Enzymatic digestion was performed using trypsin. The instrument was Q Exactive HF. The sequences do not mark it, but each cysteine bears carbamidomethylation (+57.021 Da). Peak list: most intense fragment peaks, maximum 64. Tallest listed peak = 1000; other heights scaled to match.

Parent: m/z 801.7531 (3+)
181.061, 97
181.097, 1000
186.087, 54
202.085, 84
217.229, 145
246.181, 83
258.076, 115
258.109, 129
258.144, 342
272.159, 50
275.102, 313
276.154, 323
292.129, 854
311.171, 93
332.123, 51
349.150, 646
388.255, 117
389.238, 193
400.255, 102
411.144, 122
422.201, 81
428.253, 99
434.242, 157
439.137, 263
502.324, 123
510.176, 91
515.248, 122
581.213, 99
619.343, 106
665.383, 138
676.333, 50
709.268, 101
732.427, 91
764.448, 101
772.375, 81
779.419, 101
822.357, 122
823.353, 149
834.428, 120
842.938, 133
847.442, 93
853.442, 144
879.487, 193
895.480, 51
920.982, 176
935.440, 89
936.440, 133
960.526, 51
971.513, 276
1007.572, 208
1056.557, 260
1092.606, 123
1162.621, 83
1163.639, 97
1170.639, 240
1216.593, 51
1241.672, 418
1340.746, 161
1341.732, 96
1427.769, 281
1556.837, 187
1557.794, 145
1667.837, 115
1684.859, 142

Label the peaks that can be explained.
mz,ion
186.087,int. QG
258.109,int. QE
258.144,y2-18
272.159,int. GIT
275.102,b2-17
276.154,y2
292.129,b2
332.123,b3-17
349.150,b3
389.238,y3
502.324,y4
665.383,y5
764.448,y6
834.428,y14-17^2
842.938,y14^2
879.487,y7
920.982,y16^2
971.513,y17^2
1007.572,y8
1056.557,y19^2
1170.639,y9
1216.593,b12-17
1241.672,y10
1340.746,y11
1427.769,y12
1556.837,y13
1667.837,y14-17
1684.859,y14

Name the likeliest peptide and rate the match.
1) YQGITGVQESVAYKDVYLIEK (confidence 99%)

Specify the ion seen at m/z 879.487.
The ion y7 gives the peak at m/z 879.487; it corresponds to the last 7 residues (DVYLIEK), charge 1+.

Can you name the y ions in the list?
y2, y3, y4, y5, y6, y7, y8, y9, y10, y11, y12, y13, y14, y16, y17 and y19.

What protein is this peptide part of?
YehR family protein (IGS65_001450, A0AAX1K351), residues 95 to 115.

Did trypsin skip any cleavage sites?
Total missed: 1 (after K14).